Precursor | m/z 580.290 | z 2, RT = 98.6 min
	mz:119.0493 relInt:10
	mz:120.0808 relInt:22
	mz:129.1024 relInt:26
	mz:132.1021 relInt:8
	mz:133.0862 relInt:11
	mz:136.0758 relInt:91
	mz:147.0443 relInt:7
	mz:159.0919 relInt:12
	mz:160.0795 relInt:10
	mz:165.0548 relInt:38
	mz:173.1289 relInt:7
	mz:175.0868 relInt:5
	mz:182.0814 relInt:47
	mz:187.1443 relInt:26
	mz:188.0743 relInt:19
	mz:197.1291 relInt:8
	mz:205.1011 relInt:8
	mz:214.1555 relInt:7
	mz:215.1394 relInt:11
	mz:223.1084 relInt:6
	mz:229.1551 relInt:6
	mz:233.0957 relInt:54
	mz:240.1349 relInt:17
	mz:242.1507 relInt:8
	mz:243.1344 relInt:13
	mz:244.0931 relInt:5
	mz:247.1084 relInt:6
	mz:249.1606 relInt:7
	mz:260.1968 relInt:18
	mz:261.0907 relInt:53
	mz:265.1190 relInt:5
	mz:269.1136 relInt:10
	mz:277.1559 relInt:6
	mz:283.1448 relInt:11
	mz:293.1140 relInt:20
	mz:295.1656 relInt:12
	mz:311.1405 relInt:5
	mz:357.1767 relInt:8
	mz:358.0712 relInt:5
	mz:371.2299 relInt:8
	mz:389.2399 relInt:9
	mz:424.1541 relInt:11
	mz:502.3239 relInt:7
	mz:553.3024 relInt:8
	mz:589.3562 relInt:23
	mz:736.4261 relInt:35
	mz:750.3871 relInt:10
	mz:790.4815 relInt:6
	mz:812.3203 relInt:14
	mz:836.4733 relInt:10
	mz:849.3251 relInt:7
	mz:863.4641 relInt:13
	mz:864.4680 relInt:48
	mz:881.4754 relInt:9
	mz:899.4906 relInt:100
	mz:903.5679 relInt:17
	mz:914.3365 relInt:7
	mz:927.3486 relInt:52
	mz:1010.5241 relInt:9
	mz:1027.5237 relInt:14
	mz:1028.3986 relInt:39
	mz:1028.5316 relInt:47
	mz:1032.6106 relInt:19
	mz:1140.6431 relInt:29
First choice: MEYFSLEKI - secure, 99%
Modifications: none
Matched intensity: 47%
Bonds covered: 8 of 8
Protein match: Leucyl-cystinyl aminopeptidase (LNPEP, Q9UIQ6)
Neutral mass: 1158.565 Da
Assignments: 132.1021 [y1], 260.1968 [y2], 389.2399 [y3], 502.3239 [y4], 589.3562 [y5], 736.4261 [y6], 899.4906 [y7], 1028.5316 [y8], 261.0907 [b2], 424.1541 [b3], 371.2299 [y3-H2O], 881.4754 [y7-H2O], 1010.5241 [y8-H2O], 233.0957 [a2], 215.1394 [LE-CO internal], 243.1344 [LE internal], 265.1190 [EY-CO internal], 283.1448 [YF-CO internal], 293.1140 [EY internal], 311.1405 [YF internal], 120.0808 [immonium F], 136.0758 [immonium Y]

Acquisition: The origin of the sample is Homo sapiens. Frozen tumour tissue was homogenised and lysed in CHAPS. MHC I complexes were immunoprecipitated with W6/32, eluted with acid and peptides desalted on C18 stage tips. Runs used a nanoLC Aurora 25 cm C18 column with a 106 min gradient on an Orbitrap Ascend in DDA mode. Experimental condition: material: primary tumor tissue (large intestine); clinical group: mucinous adenocarcinoma; extract: HLA class I peptides (W6/32 immunoprecipitation). The workflow contained no protease digestion step. Which instrument? Orbitrap Ascend.